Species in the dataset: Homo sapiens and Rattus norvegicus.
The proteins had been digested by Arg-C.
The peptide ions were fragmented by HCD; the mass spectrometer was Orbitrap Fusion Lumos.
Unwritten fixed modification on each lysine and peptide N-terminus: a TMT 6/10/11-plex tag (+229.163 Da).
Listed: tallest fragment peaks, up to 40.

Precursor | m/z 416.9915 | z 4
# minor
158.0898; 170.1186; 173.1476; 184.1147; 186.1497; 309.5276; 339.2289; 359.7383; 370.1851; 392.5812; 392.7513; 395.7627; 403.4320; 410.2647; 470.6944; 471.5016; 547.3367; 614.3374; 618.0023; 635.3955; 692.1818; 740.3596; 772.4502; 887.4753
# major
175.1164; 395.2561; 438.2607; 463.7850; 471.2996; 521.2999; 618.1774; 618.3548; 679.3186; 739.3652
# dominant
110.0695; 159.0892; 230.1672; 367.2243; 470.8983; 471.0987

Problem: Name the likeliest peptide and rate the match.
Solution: HAWDHAKSVR
Probability: 99%

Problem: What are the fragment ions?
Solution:
mz,ion
175.1164,y1 +R
359.7383,y4^2 +KSV
395.2561,y5^2 +A
463.7850,y6^2 +H
309.5276,y6^3
521.2999,y7^2 +D
614.3374,y8^2 +W
367.2243,b1 +H
184.1147,b1^2
438.2607,b2 +A
739.3652,b4 +WD
370.1851,b4^2
158.0898,y1-NH3
339.2289,a1
410.2647,a2
110.0695,immonium H
159.0892,immonium W
230.1672,cleaved tag

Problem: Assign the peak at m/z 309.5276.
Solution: The peak at m/z 309.5276 comes from y6^3, that is, the last 6 residues (HAKSVR), charge 3+.